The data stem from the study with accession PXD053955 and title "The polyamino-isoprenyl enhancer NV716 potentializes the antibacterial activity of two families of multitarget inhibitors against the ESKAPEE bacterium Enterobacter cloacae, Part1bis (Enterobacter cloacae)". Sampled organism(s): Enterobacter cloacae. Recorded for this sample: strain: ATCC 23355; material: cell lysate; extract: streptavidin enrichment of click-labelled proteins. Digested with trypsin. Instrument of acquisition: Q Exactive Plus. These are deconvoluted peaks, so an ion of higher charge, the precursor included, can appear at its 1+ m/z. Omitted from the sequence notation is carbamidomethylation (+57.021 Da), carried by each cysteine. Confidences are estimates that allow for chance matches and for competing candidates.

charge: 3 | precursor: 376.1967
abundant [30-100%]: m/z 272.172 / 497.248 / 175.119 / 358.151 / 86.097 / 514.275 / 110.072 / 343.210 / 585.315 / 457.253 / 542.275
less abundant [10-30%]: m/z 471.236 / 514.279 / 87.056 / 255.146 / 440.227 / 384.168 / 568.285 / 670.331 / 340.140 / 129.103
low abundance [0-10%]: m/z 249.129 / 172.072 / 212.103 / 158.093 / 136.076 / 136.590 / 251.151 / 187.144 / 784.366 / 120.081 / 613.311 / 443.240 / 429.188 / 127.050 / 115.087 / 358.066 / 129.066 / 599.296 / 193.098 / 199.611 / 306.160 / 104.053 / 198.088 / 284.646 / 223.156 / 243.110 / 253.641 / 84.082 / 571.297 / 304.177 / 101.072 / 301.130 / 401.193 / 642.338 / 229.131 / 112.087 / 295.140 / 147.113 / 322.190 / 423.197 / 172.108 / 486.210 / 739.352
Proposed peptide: GYHLAAGNAPR - 99%
Elemental formula: C49H75N17O14
Monoisotopic mass: 1125.5679 Da
Intensity explained: 85%
Cleavages seen: 8 of 10
Order taken from the database: G1-H3
Peak assignments: 272.172 y2, 497.248 y5-NH3, 175.119 y1, 358.151 b3, 86.097 immonium L/I, 514.275 y5, 110.072 immonium H, 343.210 y3, 585.315 y6, 457.253 y4, 542.275 b5, 471.236 b4, 514.279 a5, 87.056 immonium N, 255.146 y2-NH3, 440.227 y4-NH3, 568.285 y6-NH3, 670.331 b7, 340.140 b3-H2O, 249.129 y5-NH3²⁺, 172.072 int(GN), 158.093 y1-NH3, 136.076 immonium Y, 136.590 y2²⁺, 251.151 int(HL), 613.311 b6, 443.240 a4, 129.066 int(AG), 193.098 a2, 284.646 y6-NH3²⁺, 223.156 int(HL-CO), 243.110 int(AGN), 101.072 int(AG-CO), 301.130 int(YH), 642.338 a7, 229.131 y4²⁺, 112.087 immonium R-NH3, 322.190 int(HLA), 172.108 y3²⁺